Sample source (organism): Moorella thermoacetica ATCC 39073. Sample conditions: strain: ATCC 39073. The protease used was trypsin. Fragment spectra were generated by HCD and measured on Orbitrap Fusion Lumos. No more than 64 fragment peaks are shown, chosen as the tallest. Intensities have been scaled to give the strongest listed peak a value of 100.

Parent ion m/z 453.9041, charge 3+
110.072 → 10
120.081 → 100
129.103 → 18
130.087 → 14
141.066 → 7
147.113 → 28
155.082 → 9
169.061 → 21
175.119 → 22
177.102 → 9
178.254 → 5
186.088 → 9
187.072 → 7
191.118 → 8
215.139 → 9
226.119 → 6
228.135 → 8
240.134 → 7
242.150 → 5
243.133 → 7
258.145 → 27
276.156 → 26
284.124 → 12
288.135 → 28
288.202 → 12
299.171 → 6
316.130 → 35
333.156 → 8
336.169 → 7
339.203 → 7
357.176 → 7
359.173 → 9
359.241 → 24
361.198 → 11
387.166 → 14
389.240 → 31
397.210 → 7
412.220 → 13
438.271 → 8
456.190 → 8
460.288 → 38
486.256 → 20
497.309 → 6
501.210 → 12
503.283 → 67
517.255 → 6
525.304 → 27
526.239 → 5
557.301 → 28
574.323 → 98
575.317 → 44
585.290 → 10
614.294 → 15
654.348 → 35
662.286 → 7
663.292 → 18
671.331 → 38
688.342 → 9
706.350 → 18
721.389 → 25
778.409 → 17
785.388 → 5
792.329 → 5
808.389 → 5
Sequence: KPGEIEMDTAIR [99%]
Mods: none
Formula: C57H98N16O20S
Intensity explained: 26%
Backbone bonds with an ion: 8 of 11
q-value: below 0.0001
Taxon: Moorella thermoacetica
Precursor neutral mass: 1358.690 Da
Order not fixed by the main ion series: K1-E4
Peak identities:
110.072 → 10 n/a
120.081 → 100 n/a
129.103 → 18 n/a
130.087 → 14 n/a
141.066 → 7 n/a
147.113 → 28 n/a
155.082 → 9 n/a
169.061 → 21 n/a
175.119 → 22 y1
177.102 → 9 n/a
178.254 → 5 n/a
186.088 → 9 n/a
187.072 → 7 n/a
191.118 → 8 n/a
215.139 → 9 n/a
226.119 → 6 n/a
228.135 → 8 n/a
240.134 → 7 n/a
242.150 → 5 n/a
243.133 → 7 n/a
258.145 → 27 n/a
276.156 → 26 n/a
284.124 → 12 int. PGE
288.135 → 28 n/a
288.202 → 12 y2
299.171 → 6 n/a
316.130 → 35 n/a
333.156 → 8 n/a
336.169 → 7 n/a
339.203 → 7 n/a
357.176 → 7 n/a
359.173 → 9 n/a
359.241 → 24 y3
361.198 → 11 n/a
387.166 → 14 n/a
389.240 → 31 n/a
397.210 → 7 int. PGEI
412.220 → 13 b4
438.271 → 8 n/a
456.190 → 8 n/a
460.288 → 38 y4
486.256 → 20 n/a
497.309 → 6 a5
501.210 → 12 n/a
503.283 → 67 n/a
517.255 → 6 n/a
525.304 → 27 b5
526.239 → 5 n/a
557.301 → 28 y5-18
574.323 → 98 n/a
575.317 → 44 y5
585.290 → 10 n/a
614.294 → 15 n/a
654.348 → 35 b6
662.286 → 7 n/a
663.292 → 18 n/a
671.331 → 38 n/a
688.342 → 9 y6-18
706.350 → 18 y6
721.389 → 25 n/a
778.409 → 17 n/a
785.388 → 5 b7
792.329 → 5 n/a
808.389 → 5 n/a
Probably co-isolated: EGFANLEK (2+), giving 147.113: y1; 187.072: b2; 276.156: y2; 389.240: y3; 503.283: y4; 574.323: y5; 721.389: y6; 778.409: y7